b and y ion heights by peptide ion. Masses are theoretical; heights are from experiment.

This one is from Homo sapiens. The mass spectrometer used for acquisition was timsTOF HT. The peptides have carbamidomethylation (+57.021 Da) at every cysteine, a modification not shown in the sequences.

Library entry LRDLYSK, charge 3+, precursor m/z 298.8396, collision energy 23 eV
385.219 10000 b3; 234.145 6099 y2; 391.214 5317 y6++; 397.208 5176 y3; 270.192 5034 b2
498.303 4680 b4

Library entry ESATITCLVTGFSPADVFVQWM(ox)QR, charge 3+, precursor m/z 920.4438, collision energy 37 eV
636.292 10000 y4; 696.840 10000 y11++; 1010.488 9443 y7; 813.890 7891 y13++; 1392.673 7891 y11
1280.619 7222 b12; 740.356 5889 y12++; 1224.583 5557 y9; 764.351 5444 y5; 502.251 5225 b5
863.419 4888 y6; 876.413 4111 b8; 450.213 3999 y3; 975.482 3445 b9; 603.298 3223 b6

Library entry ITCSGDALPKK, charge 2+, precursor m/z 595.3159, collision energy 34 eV
728.430 10000 y7; 815.462 9683 y8; 1076.541 8467 y10; 372.261 6562 y3; 275.208 4656 y2
975.493 4180 y9; 705.287 3862 b7; 462.202 3757 b4; 671.409 3704 y6; 556.382 2646 y5
634.250 2063 b6; 485.345 1641 y4

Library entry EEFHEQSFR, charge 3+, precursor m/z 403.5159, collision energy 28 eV
402.193 10000 y6++; 475.728 4214 y7++; 409.219 2766 y3; 803.379 2000 y6; 322.187 1958 y2
537.278 1958 y4; 666.321 1447 y5

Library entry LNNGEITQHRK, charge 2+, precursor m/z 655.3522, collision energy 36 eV
669.379 10000 y5; 440.273 5200 y3; 782.463 5029 y6; 1082.570 4885 y9; 303.214 4739 y2
568.331 3035 y4; 641.325 2832 b6; 228.134 2109 b2; 968.527 2109 y8; 870.432 1792 b8
399.199 1676 b4; 742.373 1589 b7; 911.506 1561 y7; 528.241 1532 b5; 1196.613 1503 y10
342.177 1011 b3; 1007.490 983 b9; 1163.592 781 b10

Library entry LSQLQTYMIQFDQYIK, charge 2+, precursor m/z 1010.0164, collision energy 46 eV
941.473 10000 y7; 329.182 7769 b3; 570.325 6782 b5; 1185.597 6538 y9; 813.414 4849 y6
671.372 4807 b6; 834.436 4807 b7; 1054.557 4133 y8; 1348.661 4021 y10; 442.266 3606 b4
260.197 3562 y2; 666.346 3376 y5; 423.260 3062 y3; 1078.560 2418 b9; 965.476 2404 b8
1577.767 2374 y12; 1449.708 2118 y11; 551.319 1989 y4; 1206.619 1488 b10; 1353.687 1202 b11
1690.851 1044 y13; 1468.714 1002 b12; 1596.773 472 b13